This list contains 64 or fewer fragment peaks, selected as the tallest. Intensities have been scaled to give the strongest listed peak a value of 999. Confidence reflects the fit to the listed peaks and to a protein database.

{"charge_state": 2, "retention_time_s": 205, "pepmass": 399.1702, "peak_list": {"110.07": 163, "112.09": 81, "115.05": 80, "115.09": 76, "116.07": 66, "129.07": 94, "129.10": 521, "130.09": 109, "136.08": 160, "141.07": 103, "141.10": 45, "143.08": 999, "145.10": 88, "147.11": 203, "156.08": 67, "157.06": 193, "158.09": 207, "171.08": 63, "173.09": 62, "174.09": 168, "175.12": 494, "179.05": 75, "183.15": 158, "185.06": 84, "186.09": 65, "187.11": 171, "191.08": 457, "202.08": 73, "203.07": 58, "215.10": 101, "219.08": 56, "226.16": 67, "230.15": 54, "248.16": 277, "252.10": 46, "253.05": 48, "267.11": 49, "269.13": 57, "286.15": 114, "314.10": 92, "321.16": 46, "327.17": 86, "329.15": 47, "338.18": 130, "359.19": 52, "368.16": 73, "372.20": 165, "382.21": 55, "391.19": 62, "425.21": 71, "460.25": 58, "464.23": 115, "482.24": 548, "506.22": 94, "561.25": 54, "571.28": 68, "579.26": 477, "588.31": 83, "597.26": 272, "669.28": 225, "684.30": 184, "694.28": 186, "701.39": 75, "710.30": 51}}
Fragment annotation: y1 +K = 147.11, y2 +T = 248.16, y4 +SE = 464.23, y5 +D = 579.26, y6 +M = 710.30, b2 +SM = 219.08, y1-H2O = 129.10, y1-NH3 = 130.09, y2-H2O = 230.15, y3-H2O = 359.19, y5-H2O = 561.25, a2 = 191.08
Assignment: SMDSETK
Estimated confidence: very high, 99%
Modifications: none
Formula: C30H52N8O15S
Calculated monoisotopic mass: 796.3273 Da
Error: -1.8 ppm
Intensity explained: 26%
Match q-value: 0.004
Protein: Excitatory amino acid transporter 1 (SLC1A3, P46411)
Position in protein: 535-541
Protein's organism: Bos taurus

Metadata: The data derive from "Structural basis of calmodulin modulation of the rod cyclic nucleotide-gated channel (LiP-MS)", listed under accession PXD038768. Taxon: Bos taurus. Sample conditions: material: rod outer segment membranes. The digestion used trypsin. Recorded with HCD fragmentation (instrument: Orbitrap Exploris 480).